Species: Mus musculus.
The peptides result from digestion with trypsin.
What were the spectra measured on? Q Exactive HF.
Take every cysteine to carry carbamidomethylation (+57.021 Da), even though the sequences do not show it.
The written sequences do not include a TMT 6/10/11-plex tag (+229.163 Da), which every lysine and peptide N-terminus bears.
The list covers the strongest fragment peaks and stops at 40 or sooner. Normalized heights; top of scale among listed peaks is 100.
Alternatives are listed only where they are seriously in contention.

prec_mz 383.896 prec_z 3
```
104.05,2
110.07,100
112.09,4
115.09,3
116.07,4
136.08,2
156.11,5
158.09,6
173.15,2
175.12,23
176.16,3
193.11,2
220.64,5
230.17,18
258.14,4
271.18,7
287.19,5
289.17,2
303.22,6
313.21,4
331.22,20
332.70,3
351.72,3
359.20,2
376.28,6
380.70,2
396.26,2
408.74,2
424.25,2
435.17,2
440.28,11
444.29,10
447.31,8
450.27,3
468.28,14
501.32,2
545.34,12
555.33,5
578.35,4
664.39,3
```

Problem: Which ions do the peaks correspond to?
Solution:
ion	m/z
y(1) +R	175.12
y(4) +GVI	444.29
y(5) +T	545.34
b(1) +T	331.22
b(2) +H	468.28
y(1)-NH3	158.09
y(2)-NH3	271.18
y(6)-H2O	664.39
y(6)-H2O²⁺	332.70
b(2)-H2O	450.27
a(1)	303.22
a(2)	440.28
internal TGV	258.14
imm. H	110.07
imm. R-NH3	112.09
whole tag	230.17

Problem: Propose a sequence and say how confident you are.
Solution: THHTGVIR (near certain)

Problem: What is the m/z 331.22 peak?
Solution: m/z 331.22 corresponds to b(1), i.e. the first residue (T), charge 1+.

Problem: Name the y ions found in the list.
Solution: y1, y4 and y5.

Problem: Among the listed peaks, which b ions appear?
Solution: b1 and b2.

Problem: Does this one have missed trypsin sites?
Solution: There are none.